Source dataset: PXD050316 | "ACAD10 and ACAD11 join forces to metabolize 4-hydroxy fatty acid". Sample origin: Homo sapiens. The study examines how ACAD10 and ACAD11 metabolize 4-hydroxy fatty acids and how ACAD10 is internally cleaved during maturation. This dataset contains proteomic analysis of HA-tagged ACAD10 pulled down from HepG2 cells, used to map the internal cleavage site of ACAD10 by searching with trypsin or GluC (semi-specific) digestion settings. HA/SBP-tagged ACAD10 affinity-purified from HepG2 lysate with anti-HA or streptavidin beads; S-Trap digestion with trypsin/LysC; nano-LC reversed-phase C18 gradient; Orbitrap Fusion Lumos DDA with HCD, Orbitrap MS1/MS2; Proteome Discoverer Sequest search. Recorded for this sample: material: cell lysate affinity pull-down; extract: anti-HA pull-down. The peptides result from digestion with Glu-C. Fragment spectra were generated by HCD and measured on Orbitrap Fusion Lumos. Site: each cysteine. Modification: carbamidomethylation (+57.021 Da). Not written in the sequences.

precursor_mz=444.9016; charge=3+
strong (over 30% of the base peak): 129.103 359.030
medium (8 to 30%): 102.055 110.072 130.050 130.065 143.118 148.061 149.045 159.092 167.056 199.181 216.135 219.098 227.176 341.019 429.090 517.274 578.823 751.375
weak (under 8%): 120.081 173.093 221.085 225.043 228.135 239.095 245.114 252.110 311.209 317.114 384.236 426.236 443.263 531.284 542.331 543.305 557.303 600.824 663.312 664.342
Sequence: SKLNVQKSNWE - 99%
Modifications: none; Precursor error: -0.3 ppm; Precursor neutral mass: 1331.683 Da; Termini: one end was not made by the enzyme
Fragment ions:
mz,ion
148.061,y1
663.312,y5
216.135,b2
443.263,b4
542.331,b5
130.050,y1-H2O
311.209,b3-H2O
426.236,b4-NH3
102.055,imm E
159.092,imm W